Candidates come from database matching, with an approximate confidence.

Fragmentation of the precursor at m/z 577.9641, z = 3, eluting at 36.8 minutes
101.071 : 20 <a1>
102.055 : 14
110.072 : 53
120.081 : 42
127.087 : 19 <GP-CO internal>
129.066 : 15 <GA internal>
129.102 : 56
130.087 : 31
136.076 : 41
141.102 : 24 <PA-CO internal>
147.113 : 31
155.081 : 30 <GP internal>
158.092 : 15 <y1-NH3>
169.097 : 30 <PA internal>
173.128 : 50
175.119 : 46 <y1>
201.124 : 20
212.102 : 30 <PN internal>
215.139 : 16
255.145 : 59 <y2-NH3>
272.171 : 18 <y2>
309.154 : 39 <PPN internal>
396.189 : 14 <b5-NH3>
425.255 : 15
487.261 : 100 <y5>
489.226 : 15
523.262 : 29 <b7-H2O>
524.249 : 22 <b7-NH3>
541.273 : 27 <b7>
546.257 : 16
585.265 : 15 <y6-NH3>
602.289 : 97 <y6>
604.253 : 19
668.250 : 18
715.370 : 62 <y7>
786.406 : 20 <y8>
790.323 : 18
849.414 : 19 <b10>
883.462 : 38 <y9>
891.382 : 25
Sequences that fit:
1. QAVGGAGPPNPAIN[+0.9840]GSAPR: 0.90
Modified residues: deamidation on N14 | Calculated monoisotopic mass: 1730.8700 Da | Intensity explained: 62% | Precursor neutral mass: 1730.870 Da | Residues whose order the peaks leave open: Q1-G7, P8-N10, G15-A17

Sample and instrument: Source organism: Homo sapiens. The sample was digested using trypsin. Fragmentation mode: HCD.